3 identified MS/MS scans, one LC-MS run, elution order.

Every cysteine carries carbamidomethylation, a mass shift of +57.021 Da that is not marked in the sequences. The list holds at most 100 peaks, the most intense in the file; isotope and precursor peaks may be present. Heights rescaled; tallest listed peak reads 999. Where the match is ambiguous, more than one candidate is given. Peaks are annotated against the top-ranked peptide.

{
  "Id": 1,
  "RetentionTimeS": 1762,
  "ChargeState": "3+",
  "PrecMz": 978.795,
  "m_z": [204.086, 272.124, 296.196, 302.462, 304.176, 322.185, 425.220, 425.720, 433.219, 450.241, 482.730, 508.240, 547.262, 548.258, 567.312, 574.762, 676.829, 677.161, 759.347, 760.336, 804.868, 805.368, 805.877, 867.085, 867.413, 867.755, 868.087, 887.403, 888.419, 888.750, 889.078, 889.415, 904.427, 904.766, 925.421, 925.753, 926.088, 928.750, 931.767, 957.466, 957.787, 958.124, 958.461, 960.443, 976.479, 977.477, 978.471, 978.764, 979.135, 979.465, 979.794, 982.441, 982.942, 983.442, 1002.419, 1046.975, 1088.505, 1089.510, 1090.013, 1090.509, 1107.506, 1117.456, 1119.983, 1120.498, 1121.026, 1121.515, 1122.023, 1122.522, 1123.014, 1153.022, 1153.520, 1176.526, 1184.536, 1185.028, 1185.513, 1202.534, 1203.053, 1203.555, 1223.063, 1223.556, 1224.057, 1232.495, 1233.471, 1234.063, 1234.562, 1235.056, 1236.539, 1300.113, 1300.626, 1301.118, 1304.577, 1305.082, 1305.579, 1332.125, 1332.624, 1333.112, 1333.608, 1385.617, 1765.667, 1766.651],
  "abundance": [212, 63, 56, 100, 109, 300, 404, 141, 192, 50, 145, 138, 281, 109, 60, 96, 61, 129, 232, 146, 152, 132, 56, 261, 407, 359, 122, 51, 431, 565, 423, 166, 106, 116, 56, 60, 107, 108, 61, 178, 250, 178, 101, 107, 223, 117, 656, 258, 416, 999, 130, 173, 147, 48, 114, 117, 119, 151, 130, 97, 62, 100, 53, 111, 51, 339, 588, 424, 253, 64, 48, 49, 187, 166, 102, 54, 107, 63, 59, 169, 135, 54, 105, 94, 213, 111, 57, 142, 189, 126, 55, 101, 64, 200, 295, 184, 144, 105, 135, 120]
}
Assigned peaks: {"508.240": "y4", "976.479": "y8", "1107.506": "y9", "1236.539": "y10", "804.868": "y13++", "982.441": "y16++", "1184.536": "y19++", "1234.063": "y20++", "1332.125": "y22++", "888.419": "y22+++", "272.124": "b3", "567.312": "b6", "1089.510": "y9-H2O", "925.421": "y15-NH3++", "450.241": "b5-H2O", "1385.617": "b24-H2O++", "805.368": "y13++ M+1", "805.877": "y13++ M+2", "888.750": "y22+++ M+1", "889.078": "y22+++ M+2", "889.415": "y22+++ M+3", "977.477": "y8 M+1", "982.942": "y16++ M+1", "983.442": "y16++ M+2", "1090.509": "y9-H2O M+1", "1185.028": "y19++ M+1", "1234.562": "y20++ M+1", "1235.056": "y20++ M+2", "1332.624": "y22++ M+1"}
Sequence: AAEPVVEM(ox)KPEEPKM(ox)EMPQKDEMTK (95%)
Monoisotopic mass: 2933.3531 Da | Backbone bonds with an ion: 9 of 24 | Neutral mass: 2933.363 Da

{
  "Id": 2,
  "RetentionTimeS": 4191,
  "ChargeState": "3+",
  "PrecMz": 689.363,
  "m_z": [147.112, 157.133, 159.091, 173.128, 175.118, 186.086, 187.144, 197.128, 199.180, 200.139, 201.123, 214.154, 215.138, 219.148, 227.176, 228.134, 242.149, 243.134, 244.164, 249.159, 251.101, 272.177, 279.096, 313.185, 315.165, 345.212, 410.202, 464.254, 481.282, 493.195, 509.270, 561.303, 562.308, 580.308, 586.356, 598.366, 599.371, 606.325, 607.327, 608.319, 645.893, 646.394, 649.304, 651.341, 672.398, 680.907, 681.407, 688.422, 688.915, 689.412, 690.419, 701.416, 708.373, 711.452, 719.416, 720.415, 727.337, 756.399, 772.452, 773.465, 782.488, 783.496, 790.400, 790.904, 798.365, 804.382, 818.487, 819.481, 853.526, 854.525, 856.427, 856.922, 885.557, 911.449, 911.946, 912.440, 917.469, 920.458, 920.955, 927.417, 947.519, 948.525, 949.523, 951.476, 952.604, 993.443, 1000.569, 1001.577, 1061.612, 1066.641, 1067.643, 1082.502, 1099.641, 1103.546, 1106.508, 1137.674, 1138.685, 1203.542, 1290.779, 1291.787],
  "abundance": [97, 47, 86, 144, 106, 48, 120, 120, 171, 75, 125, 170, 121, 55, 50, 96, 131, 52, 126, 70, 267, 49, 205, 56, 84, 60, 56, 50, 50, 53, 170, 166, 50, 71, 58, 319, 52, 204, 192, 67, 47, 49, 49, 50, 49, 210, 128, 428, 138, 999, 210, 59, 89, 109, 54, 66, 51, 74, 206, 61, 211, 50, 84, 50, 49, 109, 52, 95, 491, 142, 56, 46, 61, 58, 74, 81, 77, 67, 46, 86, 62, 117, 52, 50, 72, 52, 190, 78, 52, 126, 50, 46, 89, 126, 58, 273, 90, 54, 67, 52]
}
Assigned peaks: {"147.112": "y1", "856.427": "y14++", "920.458": "y15++", "227.176": "b2", "315.165": "y3-H2O", "911.449": "y15-H2O++", "911.946": "y15-NH3++", "951.476": "b16-H2O++", "199.180": "a2", "159.091": "imm. W", "856.922": "y14++ M+1", "912.440": "y15-NH3++ M+1", "920.955": "y15++ M+1"}
Sequence: LLQLEHIEKDAAWWGEK (90%)
Monoisotopic mass: 2065.0633 Da | Backbone bonds with an ion: 3 of 16 | Neutral mass: 2065.067 Da

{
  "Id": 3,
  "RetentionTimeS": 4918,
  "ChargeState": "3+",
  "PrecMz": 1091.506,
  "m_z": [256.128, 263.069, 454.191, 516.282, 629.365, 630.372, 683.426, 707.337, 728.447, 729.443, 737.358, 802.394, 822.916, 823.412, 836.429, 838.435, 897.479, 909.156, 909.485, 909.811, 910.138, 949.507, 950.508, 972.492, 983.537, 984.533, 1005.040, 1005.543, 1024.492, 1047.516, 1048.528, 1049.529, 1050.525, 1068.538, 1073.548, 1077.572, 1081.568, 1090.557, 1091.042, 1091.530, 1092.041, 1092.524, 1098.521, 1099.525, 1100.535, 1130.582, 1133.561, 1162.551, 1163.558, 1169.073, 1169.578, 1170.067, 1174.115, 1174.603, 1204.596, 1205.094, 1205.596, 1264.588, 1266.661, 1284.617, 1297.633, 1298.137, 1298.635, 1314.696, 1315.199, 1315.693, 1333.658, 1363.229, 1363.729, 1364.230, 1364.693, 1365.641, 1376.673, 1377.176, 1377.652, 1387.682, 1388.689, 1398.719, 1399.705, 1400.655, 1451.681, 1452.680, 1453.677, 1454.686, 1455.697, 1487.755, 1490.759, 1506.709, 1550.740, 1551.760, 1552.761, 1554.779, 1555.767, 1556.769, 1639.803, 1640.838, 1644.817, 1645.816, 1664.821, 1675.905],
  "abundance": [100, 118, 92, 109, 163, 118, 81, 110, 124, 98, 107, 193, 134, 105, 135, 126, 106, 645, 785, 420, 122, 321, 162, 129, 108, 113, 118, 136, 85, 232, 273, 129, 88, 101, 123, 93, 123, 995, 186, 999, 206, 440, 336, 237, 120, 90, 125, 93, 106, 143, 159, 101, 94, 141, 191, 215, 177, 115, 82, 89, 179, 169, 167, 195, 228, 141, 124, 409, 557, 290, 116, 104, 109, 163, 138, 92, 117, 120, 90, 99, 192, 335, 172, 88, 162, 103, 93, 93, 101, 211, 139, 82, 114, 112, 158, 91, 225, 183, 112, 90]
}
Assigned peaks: {"1644.817": "y14", "822.916": "y14++", "1133.561": "y19++", "1169.073": "y20++", "1204.596": "y21++", "1297.633": "y22++", "1376.673": "y24++", "263.069": "b2", "823.412": "y14++ M+1", "1169.578": "y20++ M+1", "1205.094": "y21++ M+1", "1205.596": "y21++ M+2", "1298.137": "y22++ M+1", "1298.635": "y22++ M+2", "1377.176": "y24++ M+1", "1645.816": "y14 M+1"}
Sequence: DM(ox)EESAWAAMYEVVPEKLTQADKDDWAK (90%)
Monoisotopic mass: 3271.4689 Da | Backbone bonds with an ion: 7 of 27 | Neutral mass: 3271.496 Da

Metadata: The sample material stems from Nasonia vitripennis. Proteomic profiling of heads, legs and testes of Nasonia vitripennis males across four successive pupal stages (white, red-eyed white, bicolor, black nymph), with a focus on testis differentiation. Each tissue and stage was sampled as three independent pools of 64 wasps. The digest was prepared with trypsin. Instrument: Q Exactive HF.